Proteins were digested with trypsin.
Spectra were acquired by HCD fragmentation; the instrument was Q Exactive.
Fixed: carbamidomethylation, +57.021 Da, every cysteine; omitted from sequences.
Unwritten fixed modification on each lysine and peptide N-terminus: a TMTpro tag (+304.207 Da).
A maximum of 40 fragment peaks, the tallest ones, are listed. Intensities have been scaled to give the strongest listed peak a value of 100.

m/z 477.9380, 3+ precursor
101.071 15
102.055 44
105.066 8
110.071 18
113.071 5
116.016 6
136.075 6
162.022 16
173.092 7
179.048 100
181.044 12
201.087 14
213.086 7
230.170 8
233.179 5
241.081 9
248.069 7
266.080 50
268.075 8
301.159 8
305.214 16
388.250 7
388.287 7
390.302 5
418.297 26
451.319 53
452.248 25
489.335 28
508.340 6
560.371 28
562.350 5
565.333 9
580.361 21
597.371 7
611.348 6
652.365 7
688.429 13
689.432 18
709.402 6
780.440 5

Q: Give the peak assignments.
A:
| m/z | ion |
|---|---|
| 451.32 | y1 +K |
| 580.36 | y2 +E |
| 709.40 | y3 +E |
| 780.44 | y4 +A |
| 452.25 | b1 +M(ox) |
| 565.33 | b2 +L |
| 652.37 | b3 +S |
| 562.35 | y2-H2O |
| 102.06 | E immonium |
| 305.21 | tag ion |

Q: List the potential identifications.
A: M(ox)LSAEEK (confident, 99%)

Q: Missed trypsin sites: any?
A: None present.

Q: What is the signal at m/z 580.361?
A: The peak at m/z 580.361 is the ion y2, which here means the last 2 residues (EK), charge 1+.